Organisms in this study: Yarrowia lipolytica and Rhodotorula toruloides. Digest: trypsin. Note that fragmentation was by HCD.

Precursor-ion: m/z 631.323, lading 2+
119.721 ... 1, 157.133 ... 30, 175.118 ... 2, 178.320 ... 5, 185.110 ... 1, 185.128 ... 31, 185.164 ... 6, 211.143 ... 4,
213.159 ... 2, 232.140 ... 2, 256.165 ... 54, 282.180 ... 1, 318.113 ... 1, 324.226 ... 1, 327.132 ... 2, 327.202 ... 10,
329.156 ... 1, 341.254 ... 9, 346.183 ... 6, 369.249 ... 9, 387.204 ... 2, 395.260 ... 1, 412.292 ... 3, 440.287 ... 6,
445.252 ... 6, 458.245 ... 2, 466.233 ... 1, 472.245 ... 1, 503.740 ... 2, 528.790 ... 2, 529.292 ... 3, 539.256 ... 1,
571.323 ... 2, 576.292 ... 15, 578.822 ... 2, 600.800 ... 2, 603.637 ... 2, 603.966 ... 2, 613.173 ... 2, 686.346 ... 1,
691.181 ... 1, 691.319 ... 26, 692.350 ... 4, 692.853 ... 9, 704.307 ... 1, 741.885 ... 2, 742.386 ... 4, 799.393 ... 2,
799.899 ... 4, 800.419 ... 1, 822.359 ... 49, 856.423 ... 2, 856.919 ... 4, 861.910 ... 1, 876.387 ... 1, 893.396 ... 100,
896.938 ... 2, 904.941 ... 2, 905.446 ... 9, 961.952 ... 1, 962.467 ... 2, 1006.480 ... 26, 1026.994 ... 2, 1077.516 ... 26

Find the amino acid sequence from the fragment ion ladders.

The precursor's neutral mass is 1260.631 Da, given m/z 631.323 and charge 2+.

y ions in order from the C-terminus, measured from water plus a proton (19.018):
y1 175.118: +156.100 = R
y2 232.140: +57.022 = G
y3 346.183: +114.043 = N
y4 445.252: +99.069 = V
y5 576.292: +131.040 = M
y6 691.319: +115.027 = D
y7 822.359: +131.040 = M
y8 893.396: +71.037 = A
y9 1006.480: +113.084 = L/I
y10 1077.516: +71.036 = A
Subtracting the last y ion from MH+: 184.12 = a gap that fits A + L/I (order open)

b ions: N-terminus first, starting mass one proton (1.007):
b2 185.128: +184.121 = a gap that fits A + L/I (order open)
b3 256.165: +71.037 = A
b4 369.249: +113.084 = L/I
b5 440.287: +71.038 = A
b6 571.323: +131.036 = M
b7 686.346: +115.023 = D

Together the steps give {184.121}ALAMDMVNGR, with each open stretch written as its mass. L is written for L/I.

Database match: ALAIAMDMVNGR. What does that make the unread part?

AL accounts for the 184.121 gap (calc. 184.121).
Calculated mass 1260.632 Da; observed 1260.631 Da.

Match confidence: 99%
Labelled peaks:
a2 157.133
y1 175.118
b2 185.128
y2 232.140
b3 256.165
internal AMD 318.113
y3-NH3 329.156
a4 341.254
y3 346.183
b4 369.249
internal AIAM 387.204
a5 412.292
b5 440.287
y4 445.252
y9²⁺ 503.740
y10²⁺ 539.256
b6 571.323
y5 576.292
b7 686.346
y6 691.319
y7 822.359
y8 893.396
y9 1006.480
y10 1077.516